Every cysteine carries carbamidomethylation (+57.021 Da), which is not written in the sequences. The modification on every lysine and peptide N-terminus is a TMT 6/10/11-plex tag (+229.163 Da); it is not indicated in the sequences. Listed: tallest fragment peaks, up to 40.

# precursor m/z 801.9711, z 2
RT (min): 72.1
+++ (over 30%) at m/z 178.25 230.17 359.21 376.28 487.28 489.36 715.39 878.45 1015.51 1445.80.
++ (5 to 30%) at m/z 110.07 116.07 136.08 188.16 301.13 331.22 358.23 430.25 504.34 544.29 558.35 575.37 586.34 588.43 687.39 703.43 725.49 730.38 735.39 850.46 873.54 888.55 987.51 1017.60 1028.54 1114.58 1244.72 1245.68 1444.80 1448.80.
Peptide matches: {"Q[+0.9840]AGVEYHVLK": 0.99}
Modified residues: deamidation on Q1
Matched intensity: 68%
Bond coverage: 9 of 9
Protein: Large ribosomal subunit protein uL10 (rplJ, B8G1V2)
Protein positions: 46-55
Taxon: Desulfitobacterium hafniense
Assignments: 376.28 y1, 489.36 y2, 588.43 y3, 725.49 y4, 888.55 y5, 1017.60 y6, 1244.72 y9, 359.21 b1, 430.25 b2, 487.28 b3, 586.34 b4, 715.39 b5, 878.45 b6, 1015.51 b7, 1114.58 b8, 331.22 a1, 558.35 a4, 687.39 a5, 850.46 a6, 987.51 a7, 301.13 int(YH), 110.07 immonium H, 136.08 immonium Y, 230.17 whole tag

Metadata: Origin (species): Desulfitobacterium hafniense DCB-2. The peptides come from proteins digested with trypsin. Acquired on Orbitrap Fusion Lumos with HCD.